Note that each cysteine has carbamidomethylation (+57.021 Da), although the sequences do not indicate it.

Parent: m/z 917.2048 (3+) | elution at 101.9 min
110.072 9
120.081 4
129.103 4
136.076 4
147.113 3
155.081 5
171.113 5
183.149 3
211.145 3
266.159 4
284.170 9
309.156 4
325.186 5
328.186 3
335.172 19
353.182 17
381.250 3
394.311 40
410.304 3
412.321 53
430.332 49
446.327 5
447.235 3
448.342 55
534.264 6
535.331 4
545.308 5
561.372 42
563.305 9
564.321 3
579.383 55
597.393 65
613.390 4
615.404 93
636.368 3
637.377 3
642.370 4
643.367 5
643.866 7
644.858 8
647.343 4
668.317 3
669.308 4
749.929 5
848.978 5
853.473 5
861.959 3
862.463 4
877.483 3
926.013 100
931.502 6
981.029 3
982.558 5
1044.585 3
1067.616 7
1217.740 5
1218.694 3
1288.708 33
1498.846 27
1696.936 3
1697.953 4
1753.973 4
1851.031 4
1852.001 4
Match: (ac)-GLFKKLGIPGPTPLPFLGNILSYHK
Match confidence: very likely, 90%
Molecular formula: C134H209N31O31
Precursor error: +7.1 ppm
Intensity explained: 33%
Cleavages seen: 14 of 24
Protein match: Cytochrome P450 3A4 (CYP3A4, P08684)
Species: Homo sapiens
Assigned peaks: y1 at 147.113, y2 at 284.170, y3 at 447.235, y4 at 534.264, y5 at 647.343, y8 at 931.502, y9 at 1044.585, y11 at 1288.708, y11++ at 644.858, y13 at 1498.846, y13++ at 749.929, y15 at 1696.936, y15++ at 848.978, y16 at 1753.973, y16++ at 877.483, y17 at 1851.031, y17++ at 926.013, y18++ at 982.558, y20++ at 1067.616, y1-H2O at 129.103, y2-H2O at 266.159, int GIPG at 325.186, int PGPT at 353.182, int LGIP at 381.250, H immonium at 110.072, F immonium at 120.081, Y immonium at 136.076, y15 isotope at 1697.953

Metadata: The sample was obtained from Homo sapiens. Recorded for this sample: material: liver tissue; method: LC-MS/MS, Q Exactive HF. Fragmentation | HCD.